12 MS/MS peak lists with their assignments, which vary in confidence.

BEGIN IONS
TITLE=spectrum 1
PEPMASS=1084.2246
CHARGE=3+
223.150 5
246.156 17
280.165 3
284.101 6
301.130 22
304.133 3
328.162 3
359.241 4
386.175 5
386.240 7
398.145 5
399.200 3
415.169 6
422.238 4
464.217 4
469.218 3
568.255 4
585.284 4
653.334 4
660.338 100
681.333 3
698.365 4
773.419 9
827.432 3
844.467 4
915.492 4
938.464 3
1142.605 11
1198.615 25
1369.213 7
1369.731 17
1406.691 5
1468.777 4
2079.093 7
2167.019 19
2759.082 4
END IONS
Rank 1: WNNVAIIC(cam)DGTRVLGLGNVGPEAAIPVMEGK, probability 90%
Calculated mass: 3249.6638 Da; Error: -3.6 ppm; Share of listed intensity explained: 64%; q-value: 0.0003; Source protein: NAD(P)-dependent malic enzyme (ytsJ, A0A060HL99); Protein positions: 66-96
Peaks accounted for:
  284.10 b2-NH3
  301.13 b2
  328.16 int(NNV)
  398.15 b3-NH3
  399.20 int(NNVA)
  415.17 b3
  464.22 y4
  568.26 b5-NH3
  585.28 b5
  660.34 y6
  681.33 b6-NH3
  698.37 b6
  773.42 y7
  827.43 y8-NH3
  844.47 y8
  915.49 y9
  1198.62 y12
  1369.21 y27^2+

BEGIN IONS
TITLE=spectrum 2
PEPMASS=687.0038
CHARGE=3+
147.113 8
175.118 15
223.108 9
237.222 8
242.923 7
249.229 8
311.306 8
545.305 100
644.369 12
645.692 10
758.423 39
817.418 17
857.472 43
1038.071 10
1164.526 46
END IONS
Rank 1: RPDLTYATMDHNVPTTAR, probability 90%
Calculated mass: 2057.9953 Da; Error: -2.8 ppm; Share of listed intensity explained: 67%; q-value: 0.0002; Source protein: 3-isopropylmalate dehydratase (leuC1, A0A060HE79); Protein positions: 56-73
Peaks accounted for:
  175.12 y1
  545.31 y5
  644.37 y6
  758.42 y7
  817.42 b7
  1164.53 b10

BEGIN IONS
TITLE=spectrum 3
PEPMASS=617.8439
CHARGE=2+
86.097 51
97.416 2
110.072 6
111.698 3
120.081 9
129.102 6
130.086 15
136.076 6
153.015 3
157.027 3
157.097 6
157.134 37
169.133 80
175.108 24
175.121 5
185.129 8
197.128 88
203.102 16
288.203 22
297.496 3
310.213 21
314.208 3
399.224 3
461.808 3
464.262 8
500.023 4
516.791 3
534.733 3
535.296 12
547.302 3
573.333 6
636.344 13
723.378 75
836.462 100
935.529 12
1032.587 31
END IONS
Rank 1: TTPVISTAAAFR, probability 99%
Calculated mass: 1233.6717 Da; Error: +1.2 ppm; Share of listed intensity explained: 80%; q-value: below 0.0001; Source protein: aspartate-semialdehyde dehydrogenase (asd, A0A060HJF8); Protein positions: 105-116
Peaks accounted for:
  86.10 Imm-L/I
  120.08 Imm-F
  169.13 int(PV-CO)
  175.11 a2
  175.12 y1
  197.13 int(PV)
  203.10 b2
  310.21 int(PVI)
  399.22 b4
  464.26 y4
  516.79 y10^2+
  535.30 y5
  636.34 y6
  723.38 y7
  836.46 y8
  935.53 y9
  1032.59 y10

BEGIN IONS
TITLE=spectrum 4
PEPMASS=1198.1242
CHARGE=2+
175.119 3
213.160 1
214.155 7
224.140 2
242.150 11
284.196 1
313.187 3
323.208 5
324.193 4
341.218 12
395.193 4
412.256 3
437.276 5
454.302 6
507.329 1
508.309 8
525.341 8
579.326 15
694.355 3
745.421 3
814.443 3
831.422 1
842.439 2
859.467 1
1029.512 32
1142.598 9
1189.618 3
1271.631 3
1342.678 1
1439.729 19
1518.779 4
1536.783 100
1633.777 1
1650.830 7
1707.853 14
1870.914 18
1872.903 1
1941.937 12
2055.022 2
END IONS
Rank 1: QIVLAYGNPPAEIPTHDFGSLR, probability 99%
Calculated mass: 2394.2332 Da; Error: +0.3 ppm; Share of listed intensity explained: 97%; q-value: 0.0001; Source protein: Uncharacterized protein (NVIE_013950, A0A060HK17); Protein positions: 169-190
Peaks accounted for:
  175.12 y1
  213.16 int(IV)
  214.16 a2
  224.14 b2-H2O
  242.15 b2
  284.20 int(VLA)
  323.21 b3-H2O
  324.19 b3-NH3
  341.22 b3
  395.19 int(PPAE)
  437.28 b4-NH3
  454.30 b4
  507.33 b5-H2O
  508.31 b5-NH3
  525.34 b5
  579.33 y5
  694.36 y6
  745.42 b7
  831.42 y7
  842.44 b8-NH3
  859.47 b8
  1029.51 y9
  1142.60 y10
  1189.62 parent-NH3^2+
  1271.63 y11
  1342.68 y12
  1439.73 y13
  1518.78 y14-H2O
  1536.78 y14
  1633.78 y15-NH3
  1650.83 y15
  1707.85 y16
  1870.91 y17
  1941.94 y18
  2055.02 y19

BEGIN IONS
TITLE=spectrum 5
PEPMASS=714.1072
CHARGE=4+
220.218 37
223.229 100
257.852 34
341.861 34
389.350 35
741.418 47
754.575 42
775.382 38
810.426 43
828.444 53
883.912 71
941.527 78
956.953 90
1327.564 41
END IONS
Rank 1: DLRGWLSLFSESENAGNRWEFLAR, probability 60%
Peaks accounted for:
  741.42 b6
  775.38 y13^2+
  810.43 b7-H2O
  828.44 b7
  941.53 b8
  956.95 y16^2+

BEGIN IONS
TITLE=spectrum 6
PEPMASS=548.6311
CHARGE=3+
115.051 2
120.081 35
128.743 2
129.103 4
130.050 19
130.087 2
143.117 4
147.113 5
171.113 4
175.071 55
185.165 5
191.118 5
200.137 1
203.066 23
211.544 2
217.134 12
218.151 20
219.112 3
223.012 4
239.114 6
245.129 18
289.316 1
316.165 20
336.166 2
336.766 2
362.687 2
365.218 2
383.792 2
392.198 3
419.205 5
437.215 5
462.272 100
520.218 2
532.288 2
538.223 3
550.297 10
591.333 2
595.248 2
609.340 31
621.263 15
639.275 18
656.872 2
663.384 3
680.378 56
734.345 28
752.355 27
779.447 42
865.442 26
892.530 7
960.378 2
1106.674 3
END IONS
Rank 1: DSPTHTIIVAFPFAK, probability 99%
Calculated mass: 1642.8719 Da; Error: -0.3 ppm; Share of listed intensity explained: 91%; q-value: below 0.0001; Source protein: Branched-chain-amino-acid aminotransferase (ilvE1, A0A060HE93); Protein positions: 116-130
Peaks accounted for:
  120.08 Imm-F
  129.10 y1-H2O
  130.09 y1-NH3
  143.12 int(VA-CO)
  147.11 y1
  171.11 int(VA)
  175.07 a2
  191.12 int(AF-CO)
  203.07 b2
  217.13 int(FP-CO)
  218.15 y2
  219.11 int(AF)
  239.11 int(TH)
  245.13 int(FP)
  316.17 int(AFP)
  336.17 int(PTH)
  365.22 y3
  392.20 int(FPF)
  437.22 int(PTHT)
  462.27 y4
  520.22 b5-H2O
  538.22 b5
  550.30 int(PTHTI)
  609.34 y5
  621.26 b6-H2O
  639.28 b6
  663.38 int(PTHTII)
  680.38 y6
  734.35 b7-H2O
  752.36 b7
  779.45 y7
  865.44 b8
  892.53 y8

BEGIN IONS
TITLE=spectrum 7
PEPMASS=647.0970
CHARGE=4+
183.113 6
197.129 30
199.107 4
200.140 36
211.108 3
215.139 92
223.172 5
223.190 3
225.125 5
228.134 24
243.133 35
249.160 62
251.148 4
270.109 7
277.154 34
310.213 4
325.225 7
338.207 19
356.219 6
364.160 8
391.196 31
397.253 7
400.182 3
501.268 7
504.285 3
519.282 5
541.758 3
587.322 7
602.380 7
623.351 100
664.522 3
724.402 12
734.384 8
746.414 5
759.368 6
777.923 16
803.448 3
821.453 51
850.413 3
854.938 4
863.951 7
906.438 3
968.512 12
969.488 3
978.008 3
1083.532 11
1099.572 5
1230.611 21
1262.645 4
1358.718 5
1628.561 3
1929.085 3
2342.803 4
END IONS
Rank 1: EIIYLNIGDPVKFDFPTPEHIK, probability 99%
Calculated mass: 2584.3577 Da; Error: +0.5 ppm; Share of listed intensity explained: 90%; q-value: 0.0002; Source protein: Aminotransferase (NVIE_027470, A0A060HKI3); Protein positions: 30-51
Peaks accounted for:
  197.13 int(PV)
  199.11 int(PT)
  200.14 int(LN-CO)
  215.14 a2
  225.13 b2-H2O
  228.13 int(LN)
  243.13 b2
  249.16 int(IY-CO)
  270.11 int(GDP)
  277.15 int(IY)
  325.23 int(PVK)
  338.21 b3-H2O
  356.22 b3
  364.16 int(PEH)
  391.20 int(YLN)
  397.25 y3
  400.18 int(NIGD)
  501.27 b4-H2O
  504.29 int(IYLN)
  519.28 b4
  587.32 int(PVKFD)
  623.35 y5
  724.40 y6
  734.38 int(PVKFDF)
  746.41 b6
  777.92 y13^2+
  803.45 y7-H2O
  821.45 y7
  854.94 y15-H2O^2+
  863.95 y15^2+
  968.51 y8
  1083.53 y9
  1230.61 y10
  1358.72 y11

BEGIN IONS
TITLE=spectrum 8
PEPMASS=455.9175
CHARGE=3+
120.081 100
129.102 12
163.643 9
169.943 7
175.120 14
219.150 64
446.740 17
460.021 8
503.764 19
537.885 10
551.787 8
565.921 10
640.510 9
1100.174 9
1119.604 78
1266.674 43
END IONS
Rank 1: VFINGYGNIGRR, probability 90%
Calculated mass: 1364.7313 Da; Error: -0.5 ppm; Share of listed intensity explained: 81%; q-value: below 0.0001; Source protein: Putative glyceraldehyde-3-phosphate dehydrogenase, phosphorylating (gap, A0A060HNE8); Protein positions: 36-47
Peaks accounted for:
  120.08 Imm-F
  175.12 y1
  219.15 a2
  446.74 y8^2+
  503.76 y9^2+
  1119.60 y10
  1266.67 y11

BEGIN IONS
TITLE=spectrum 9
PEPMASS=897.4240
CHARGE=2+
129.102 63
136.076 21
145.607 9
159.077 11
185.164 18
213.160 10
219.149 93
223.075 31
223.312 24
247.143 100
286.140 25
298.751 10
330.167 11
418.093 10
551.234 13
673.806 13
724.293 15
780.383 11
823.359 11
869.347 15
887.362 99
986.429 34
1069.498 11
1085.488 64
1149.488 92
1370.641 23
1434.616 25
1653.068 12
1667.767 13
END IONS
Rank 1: VFLDGLYVYSREEGM(ox), probability 99%
Calculated mass: 1792.8342 Da; Error: -0.4 ppm; Share of listed intensity explained: 72%; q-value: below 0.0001; Source protein: Large ribosomal subunit protein uL6 (rpl6p, A0A060HGG4); Protein positions: 173-187
Peaks accounted for:
  136.08 Imm-Y
  159.08 y2-CH4SO
  219.15 a2
  223.08 y2
  247.14 b2
  286.14 int(LDG)
  724.29 y6
  823.36 y7-CH4SO
  869.35 y7-H2O
  887.36 y7
  986.43 y8
  1085.49 y9-CH4SO
  1149.49 y9
  1434.62 y12

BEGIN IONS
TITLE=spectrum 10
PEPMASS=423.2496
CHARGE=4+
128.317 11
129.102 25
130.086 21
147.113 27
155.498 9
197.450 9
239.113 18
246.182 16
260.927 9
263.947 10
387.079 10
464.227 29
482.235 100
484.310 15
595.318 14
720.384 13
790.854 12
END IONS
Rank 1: THATAIQIGRPANIVK, probability 90%
Calculated mass: 1688.9686 Da; Error: +0.4 ppm; Share of listed intensity explained: 76%; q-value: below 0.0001; Source protein: Threonine synthase (thrC1, A0A060HD60); Protein positions: 343-358
Peaks accounted for:
  129.10 y1-H2O
  130.09 y1-NH3
  147.11 y1
  239.11 b2
  246.18 y2
  464.23 b5-H2O
  482.24 b5
  484.31 y9^2+
  595.32 b6

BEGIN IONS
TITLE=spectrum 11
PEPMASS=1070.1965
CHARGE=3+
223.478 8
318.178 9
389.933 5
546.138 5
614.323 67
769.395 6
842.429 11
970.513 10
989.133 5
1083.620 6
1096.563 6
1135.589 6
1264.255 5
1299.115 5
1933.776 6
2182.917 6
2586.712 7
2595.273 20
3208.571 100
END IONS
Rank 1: KSNRPADEVVTYSEQEYELKEVPAQGNK, probability 90%
Calculated mass: 3207.5684 Da; Error: -0.2 ppm; Share of listed intensity explained: 80%; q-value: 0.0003; Source protein: DNA-directed RNA polymerase subunit Rpo6 (rpoK, A0A060HNC6); Protein positions: 35-62
Peaks accounted for:
  318.18 y3
  614.32 y6
  769.40 b7
  842.43 y8
  970.51 y9
  1083.62 y10
  1096.56 b10
  2595.27 b22
  3208.57 parent

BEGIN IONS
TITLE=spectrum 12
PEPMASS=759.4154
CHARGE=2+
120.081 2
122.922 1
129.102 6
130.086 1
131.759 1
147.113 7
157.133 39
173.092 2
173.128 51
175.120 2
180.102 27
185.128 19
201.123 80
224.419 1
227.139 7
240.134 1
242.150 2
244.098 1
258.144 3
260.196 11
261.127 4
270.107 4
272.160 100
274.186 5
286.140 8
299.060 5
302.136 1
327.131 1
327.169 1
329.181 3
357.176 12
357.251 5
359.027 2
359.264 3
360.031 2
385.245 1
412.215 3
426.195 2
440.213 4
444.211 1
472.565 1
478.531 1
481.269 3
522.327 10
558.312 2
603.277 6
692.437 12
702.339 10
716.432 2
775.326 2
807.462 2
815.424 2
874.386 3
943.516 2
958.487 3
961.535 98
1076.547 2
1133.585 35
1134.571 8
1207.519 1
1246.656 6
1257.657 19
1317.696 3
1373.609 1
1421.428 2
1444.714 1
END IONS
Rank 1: SLAIGDPGDGIYVLK, probability 99%
Calculated mass: 1516.8137 Da; Error: +1.7 ppm; Share of listed intensity explained: 79%; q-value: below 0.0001; Source protein: Threonine synthase (thrC2, A0A060HT42); Protein positions: 296-310
Peaks accounted for:
  129.10 y1-H2O
  130.09 y1-NH3
  147.11 y1
  157.13 int(LA-CO)
  173.13 a2
  185.13 int(LA)
  201.12 b2
  242.15 int(AIG)
  260.20 y2
  270.11 int(GDP)
  272.16 b3
  286.14 int(IGD)
  327.13 int(GDPG)
  357.18 int(AIGD)
  357.25 a4
  359.26 y3
  385.25 b4
  440.21 int(PGDGI)
  481.27 y9^2+
  522.33 y4
  603.28 int(PGDGIY)
  692.44 y6
  807.46 y7
  943.52 y9-H2O
  961.54 y9
  1076.55 y10
  1133.59 y11
  1246.66 y12
  1317.70 y13

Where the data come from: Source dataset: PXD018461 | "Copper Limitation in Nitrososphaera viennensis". organism=Nitrososphaera viennensis EN76. Biomass filtered, bead-beating lysis, TRIzol protein extraction, methanol/acetone wash, in-solution Lys-C/trypsin digestion, desalting; 0.5 µg peptides on EASY-Spray C18, label-free DDA HCD on Q Exactive Plus. The digest was prepared with trypsin. Analysis was carried out on Q Exactive Plus. The peak lists were processed by MaxQuant, which moves fragments of known charge to their 1+ m/z.